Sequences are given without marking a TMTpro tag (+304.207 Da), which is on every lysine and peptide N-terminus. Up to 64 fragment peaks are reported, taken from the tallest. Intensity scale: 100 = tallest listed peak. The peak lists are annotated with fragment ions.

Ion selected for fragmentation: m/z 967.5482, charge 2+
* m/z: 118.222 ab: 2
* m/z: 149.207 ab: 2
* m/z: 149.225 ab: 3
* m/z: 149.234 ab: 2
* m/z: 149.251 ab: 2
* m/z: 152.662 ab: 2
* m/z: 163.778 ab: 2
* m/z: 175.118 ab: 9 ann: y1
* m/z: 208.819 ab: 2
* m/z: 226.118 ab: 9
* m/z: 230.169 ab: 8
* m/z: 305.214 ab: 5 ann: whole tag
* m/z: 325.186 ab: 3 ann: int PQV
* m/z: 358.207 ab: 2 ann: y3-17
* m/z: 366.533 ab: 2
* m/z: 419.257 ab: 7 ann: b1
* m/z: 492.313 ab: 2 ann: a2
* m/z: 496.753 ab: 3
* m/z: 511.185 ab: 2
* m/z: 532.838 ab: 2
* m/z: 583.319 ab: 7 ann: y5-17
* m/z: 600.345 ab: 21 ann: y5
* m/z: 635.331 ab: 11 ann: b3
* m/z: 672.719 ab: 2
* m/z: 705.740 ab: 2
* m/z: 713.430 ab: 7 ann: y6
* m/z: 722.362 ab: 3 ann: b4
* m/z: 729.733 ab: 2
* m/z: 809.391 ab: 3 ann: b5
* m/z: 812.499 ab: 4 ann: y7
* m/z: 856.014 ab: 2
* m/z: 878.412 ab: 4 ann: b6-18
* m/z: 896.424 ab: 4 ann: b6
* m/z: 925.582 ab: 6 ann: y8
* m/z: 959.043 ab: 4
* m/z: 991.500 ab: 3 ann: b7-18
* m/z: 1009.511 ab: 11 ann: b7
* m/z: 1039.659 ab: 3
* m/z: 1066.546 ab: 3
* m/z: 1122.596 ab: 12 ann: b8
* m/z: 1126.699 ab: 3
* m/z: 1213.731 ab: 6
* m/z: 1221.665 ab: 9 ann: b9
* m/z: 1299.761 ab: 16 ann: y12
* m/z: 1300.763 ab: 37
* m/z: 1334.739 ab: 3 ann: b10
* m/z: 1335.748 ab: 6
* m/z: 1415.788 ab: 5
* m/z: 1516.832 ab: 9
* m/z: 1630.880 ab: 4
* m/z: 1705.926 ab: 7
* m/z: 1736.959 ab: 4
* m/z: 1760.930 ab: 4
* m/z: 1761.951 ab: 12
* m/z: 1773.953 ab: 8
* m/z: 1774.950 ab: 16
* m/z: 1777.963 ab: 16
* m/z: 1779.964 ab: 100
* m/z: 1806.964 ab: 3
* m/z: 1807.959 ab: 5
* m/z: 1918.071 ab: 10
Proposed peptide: NTDSSSLLVIPQVTR (99%)
Elemental formula: C77[13C]7H145N21[15N]2O28; Bonds covered: 10 of 14; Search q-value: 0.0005; Protein match: Titin (Ttn, A2ASS6); Organism: Mus musculus; Precursor neutral mass: 1933.082 Da; Cleavage: one end was not made by the enzyme; Order not shown by the fragments: T2-D3, P11-T14

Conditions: The sample derives from Mus musculus. Sample conditions: strain: C57BL/6J; genotype: wild type; mixed in run: ages 6, 15, 24 and 30 months. Digestion was done with trypsin. Data were collected on Orbitrap Fusion Lumos.